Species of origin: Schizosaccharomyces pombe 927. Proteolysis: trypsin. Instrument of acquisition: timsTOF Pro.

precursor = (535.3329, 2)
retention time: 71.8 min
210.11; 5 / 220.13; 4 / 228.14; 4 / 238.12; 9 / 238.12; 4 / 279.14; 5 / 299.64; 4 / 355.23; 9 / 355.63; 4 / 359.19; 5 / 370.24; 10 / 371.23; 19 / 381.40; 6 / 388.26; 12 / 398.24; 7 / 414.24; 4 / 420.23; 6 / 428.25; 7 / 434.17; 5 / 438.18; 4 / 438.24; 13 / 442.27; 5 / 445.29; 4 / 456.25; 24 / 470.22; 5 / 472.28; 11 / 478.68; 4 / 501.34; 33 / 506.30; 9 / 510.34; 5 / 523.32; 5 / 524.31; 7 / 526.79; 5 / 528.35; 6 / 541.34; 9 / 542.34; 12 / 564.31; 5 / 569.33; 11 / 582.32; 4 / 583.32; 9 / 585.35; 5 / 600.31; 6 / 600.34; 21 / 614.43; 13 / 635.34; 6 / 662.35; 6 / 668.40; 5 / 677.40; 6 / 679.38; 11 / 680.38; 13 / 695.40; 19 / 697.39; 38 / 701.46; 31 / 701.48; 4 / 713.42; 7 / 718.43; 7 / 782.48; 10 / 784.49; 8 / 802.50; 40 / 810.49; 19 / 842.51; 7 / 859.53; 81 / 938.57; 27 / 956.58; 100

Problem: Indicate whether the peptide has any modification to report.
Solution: No, nothing to report.

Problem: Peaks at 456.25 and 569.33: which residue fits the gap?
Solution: With a residue mass of 113.08, leucine or isoleucine (L/I) matches the gap of 113.08.

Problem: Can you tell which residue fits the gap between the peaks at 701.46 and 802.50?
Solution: The gap comes to 101.04. The residue that fits is threonine (T), residue mass 101.05.

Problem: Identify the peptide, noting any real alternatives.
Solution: LPGTSLLQIK
P(correct): 0.99
Could also be: -

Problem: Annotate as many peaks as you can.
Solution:
y9: 956.58
y8: 859.53
y7: 802.50
y4: 501.34
y6: 701.46
y9-H2O: 938.57
b5: 456.25
b8: 810.49
y3-NH3: 371.23
y5: 614.43
b5-H2O: 438.24
y3: 388.26
b6: 569.33
a8: 782.48
int LLQ: 355.23
a6: 541.34
y7-H2O: 784.49
y8-NH3: 842.51
int SLLQ: 442.27
int GTSL: 359.19